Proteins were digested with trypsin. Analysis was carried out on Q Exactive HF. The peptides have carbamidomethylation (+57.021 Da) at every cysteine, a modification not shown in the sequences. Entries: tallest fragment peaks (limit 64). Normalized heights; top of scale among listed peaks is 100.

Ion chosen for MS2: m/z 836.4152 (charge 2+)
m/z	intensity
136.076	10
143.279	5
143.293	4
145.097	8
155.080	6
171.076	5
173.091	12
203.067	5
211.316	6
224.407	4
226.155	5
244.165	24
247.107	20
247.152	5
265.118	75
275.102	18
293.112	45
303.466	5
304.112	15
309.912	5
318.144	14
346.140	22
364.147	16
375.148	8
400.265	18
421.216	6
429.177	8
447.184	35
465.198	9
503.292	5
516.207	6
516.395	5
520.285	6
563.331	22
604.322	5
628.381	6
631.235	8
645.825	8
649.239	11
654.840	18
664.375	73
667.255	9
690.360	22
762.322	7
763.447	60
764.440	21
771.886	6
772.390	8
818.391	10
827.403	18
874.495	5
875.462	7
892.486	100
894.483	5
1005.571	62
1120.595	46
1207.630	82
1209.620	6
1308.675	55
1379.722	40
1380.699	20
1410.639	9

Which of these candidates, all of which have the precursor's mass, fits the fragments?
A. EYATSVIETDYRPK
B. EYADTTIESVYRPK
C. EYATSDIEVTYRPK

C - EYATSDIEVTYRPK. Match counts for b and y ions: 14 for A, 10 for B and 20 for C.

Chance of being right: 99%
Fragment matches: {"892.486": "y7", "1207.630": "y10", "265.118": "a2", "664.375": "y5", "1005.571": "y8", "763.447": "y6", "1308.675": "y11", "1120.595": "y9", "293.112": "b2", "1379.722": "y12", "447.184": "b4-H2O", "244.165": "y2", "346.140": "b3-H2O", "690.360": "y12++", "563.331": "y4", "400.265": "y3", "275.102": "b2-H2O", "654.840": "y11++", "827.403": "parent-H2O++", "364.147": "b3", "304.112": "internal-TSD", "173.091": "internal-AT", "649.239": "b6-H2O", "136.076": "imm. Y", "465.198": "b4", "667.255": "b6", "1410.639": "b12-H2O", "772.390": "y13++ isotope", "375.148": "internal-ATSD", "145.097": "internal-AT-CO", "762.322": "b7-H2O", "875.462": "y7-NH3", "421.216": "internal-TYR", "771.886": "y13++", "520.285": "internal-VTYR", "155.080": "internal-AT-H2O", "226.155": "y2-H2O", "503.292": "y8++", "203.067": "internal-SD", "604.322": "y10++"}